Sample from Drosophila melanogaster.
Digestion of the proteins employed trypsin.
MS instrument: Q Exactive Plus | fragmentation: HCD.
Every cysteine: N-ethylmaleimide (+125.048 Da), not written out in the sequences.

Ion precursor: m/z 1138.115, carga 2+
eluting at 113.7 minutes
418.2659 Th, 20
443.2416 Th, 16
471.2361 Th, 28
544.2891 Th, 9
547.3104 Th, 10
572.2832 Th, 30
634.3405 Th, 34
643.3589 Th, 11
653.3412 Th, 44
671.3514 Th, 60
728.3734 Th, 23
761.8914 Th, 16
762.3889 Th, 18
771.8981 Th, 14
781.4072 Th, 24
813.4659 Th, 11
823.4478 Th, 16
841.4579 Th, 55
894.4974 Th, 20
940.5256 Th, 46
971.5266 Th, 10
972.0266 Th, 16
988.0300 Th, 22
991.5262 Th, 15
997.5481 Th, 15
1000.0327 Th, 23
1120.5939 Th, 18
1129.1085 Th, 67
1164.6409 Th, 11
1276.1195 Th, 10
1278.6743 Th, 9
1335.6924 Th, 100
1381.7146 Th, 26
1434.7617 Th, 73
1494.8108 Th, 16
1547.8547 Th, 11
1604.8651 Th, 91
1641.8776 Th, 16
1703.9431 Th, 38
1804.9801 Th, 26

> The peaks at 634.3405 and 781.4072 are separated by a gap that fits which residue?
Between the peaks lies a gap of 147.0667, matching phenylalanine (F), for which the residue mass is 147.0684.

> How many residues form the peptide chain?
Its length is 22 residues.

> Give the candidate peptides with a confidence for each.
LYGHTVGIVGNNGVLFSESALK
Conf.: 99%

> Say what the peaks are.
y4 at 418.2659, a4 at 443.2416, b4 at 471.2361, a5 at 544.2891, y5 at 547.3104, b5 at 572.2832, y6 at 634.3405, a6 at 643.3589, b6-H2O at 653.3412, b6 at 671.3514, b7 at 728.3734, y7 at 781.4072, a8 at 813.4659, b8-H2O at 823.4478, b8 at 841.4579, y8 at 894.4974, b9 at 940.5256, y19^2+ at 971.5266, y19^2+ M+1 at 972.0266, y20-NH3^2+ at 991.5262, b10 at 997.5481, y20^2+ at 1000.0327, p-H2O^2+ at 1129.1085, y11 at 1164.6409, y12 at 1278.6743, y13 at 1335.6924, b14 at 1381.7146, y14 at 1434.7617, b15 at 1494.8108, y15 at 1547.8547, y16 at 1604.8651, b16 at 1641.8776, y17 at 1703.9431, y18 at 1804.9801

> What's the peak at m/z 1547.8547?
The ion y15 gives the peak at m/z 1547.8547; it corresponds to the last 15 residues (IVGNNGVLFSESALK), charge 1+.

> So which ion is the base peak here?
The peak at m/z 1335.6924 belongs to y13, i.e. the last 13 residues (GNNGVLFSESALK), charge 1+.